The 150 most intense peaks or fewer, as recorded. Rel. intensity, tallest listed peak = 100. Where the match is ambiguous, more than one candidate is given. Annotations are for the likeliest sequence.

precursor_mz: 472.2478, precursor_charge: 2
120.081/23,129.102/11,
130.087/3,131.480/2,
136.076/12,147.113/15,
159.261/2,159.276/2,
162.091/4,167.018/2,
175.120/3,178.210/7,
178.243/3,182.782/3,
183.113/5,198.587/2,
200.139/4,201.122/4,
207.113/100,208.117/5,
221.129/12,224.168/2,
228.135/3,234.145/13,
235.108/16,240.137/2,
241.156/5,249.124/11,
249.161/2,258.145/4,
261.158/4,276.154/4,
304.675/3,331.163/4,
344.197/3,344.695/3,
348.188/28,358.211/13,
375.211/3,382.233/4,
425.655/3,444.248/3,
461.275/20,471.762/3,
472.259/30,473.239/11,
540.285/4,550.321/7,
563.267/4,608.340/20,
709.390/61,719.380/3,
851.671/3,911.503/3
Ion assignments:
ion	m/z
y1	147.113
y2	234.145
y3	348.188
y4	461.275
y5	608.340
y5²⁺	304.675
y6	709.390
b2	235.108
y1-H2O	129.102
y1-NH3	130.087
y3-NH3	331.163
y4-NH3	444.248
a2	207.113
internal LN-CO	200.139
internal FT-CO	221.129
internal LN	228.135
internal FT	249.124
internal FL	261.158
Imm-F	120.081
a2+i	208.117
Sequence: SFTFLNSK, firm
Modifications: none
Theoretical neutral mass: 942.4811 Da
Error: -0.0 ppm
Backbone bonds with an ion: 6 of 7
Protein match: Large ribosomal subunit protein eL24 (LOC113500785, A0A7E5WBC6)
Location: 28-35
Taxon: Trichoplusia ni
Order taken from the database: S1-F2

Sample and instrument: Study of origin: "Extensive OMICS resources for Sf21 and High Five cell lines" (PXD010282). Species listed for the study: Spodoptera frugiperda and Trichoplusia ni. Experimental condition: strain: High Five; material: cells; extract: tryptic peptides, high pH reversed-phase prefractionated; method: MaxQuant Andromeda peak list, HCD FTMS. The protein sample was treated with trypsin for digestion. Fragment m/z values are singly charged equivalents where a charge could be assigned, and as recorded otherwise.